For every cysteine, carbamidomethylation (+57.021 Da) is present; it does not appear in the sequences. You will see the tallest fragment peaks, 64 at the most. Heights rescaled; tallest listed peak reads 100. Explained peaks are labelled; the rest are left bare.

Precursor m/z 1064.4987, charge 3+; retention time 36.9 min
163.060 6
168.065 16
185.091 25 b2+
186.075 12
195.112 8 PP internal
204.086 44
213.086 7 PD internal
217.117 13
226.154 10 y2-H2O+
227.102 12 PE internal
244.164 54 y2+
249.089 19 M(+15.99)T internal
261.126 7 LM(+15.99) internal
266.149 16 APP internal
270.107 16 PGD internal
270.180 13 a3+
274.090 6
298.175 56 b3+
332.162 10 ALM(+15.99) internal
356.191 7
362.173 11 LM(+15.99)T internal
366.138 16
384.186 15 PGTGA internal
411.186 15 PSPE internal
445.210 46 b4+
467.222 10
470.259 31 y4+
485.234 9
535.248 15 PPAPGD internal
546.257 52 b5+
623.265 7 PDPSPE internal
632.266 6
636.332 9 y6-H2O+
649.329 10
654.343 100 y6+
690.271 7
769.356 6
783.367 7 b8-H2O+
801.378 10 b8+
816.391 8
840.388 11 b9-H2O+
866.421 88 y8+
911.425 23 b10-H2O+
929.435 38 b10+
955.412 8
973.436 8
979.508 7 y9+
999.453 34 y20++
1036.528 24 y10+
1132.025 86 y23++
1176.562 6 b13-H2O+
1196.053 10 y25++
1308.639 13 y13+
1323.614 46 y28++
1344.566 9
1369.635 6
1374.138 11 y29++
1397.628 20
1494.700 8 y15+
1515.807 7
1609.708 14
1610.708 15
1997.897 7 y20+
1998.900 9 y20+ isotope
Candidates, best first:
#1 (+42.01)-AALM(+15.99)TPGTGAPPAPGDFSGEGSQGLPDPSPEPK: strong
Modified residues: acetylation on the N-terminus and oxidation on M4 | Monoisotopic mass: 3190.4765 Da | Mass error: -0.7 ppm | Cleavages seen: 15 of 32 | Neutral mass: 3190.474 Da

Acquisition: Digestion of the proteins employed trypsin. Spectra were acquired by HCD fragmentation.